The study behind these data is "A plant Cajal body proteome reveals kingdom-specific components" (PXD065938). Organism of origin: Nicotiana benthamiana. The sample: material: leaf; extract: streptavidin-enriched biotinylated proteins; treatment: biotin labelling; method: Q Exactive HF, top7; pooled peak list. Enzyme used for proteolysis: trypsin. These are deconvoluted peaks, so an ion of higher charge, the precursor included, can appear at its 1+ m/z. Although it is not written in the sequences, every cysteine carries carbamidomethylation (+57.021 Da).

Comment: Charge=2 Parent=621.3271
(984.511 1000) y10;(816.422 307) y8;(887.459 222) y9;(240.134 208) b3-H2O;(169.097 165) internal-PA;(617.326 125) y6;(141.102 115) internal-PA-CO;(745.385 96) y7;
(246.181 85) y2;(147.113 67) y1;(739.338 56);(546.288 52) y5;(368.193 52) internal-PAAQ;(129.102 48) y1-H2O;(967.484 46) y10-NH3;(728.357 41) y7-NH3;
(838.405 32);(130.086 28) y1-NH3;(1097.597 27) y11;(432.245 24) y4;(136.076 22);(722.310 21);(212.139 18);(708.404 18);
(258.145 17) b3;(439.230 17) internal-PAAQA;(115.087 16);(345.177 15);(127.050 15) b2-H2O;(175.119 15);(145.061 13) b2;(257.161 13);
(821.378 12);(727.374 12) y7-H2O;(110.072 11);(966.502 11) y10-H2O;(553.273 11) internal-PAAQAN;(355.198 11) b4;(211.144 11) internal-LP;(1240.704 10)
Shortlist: {"GSLPAAQANGEVK": "99%"}
Modified residues: none
Calculated monoisotopic mass: 1240.6412 Da
Cleavages seen: 10 of 12
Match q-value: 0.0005
Neutral mass: 1240.640 Da
Order not fixed by the main ion series: G1-S2, G10-E11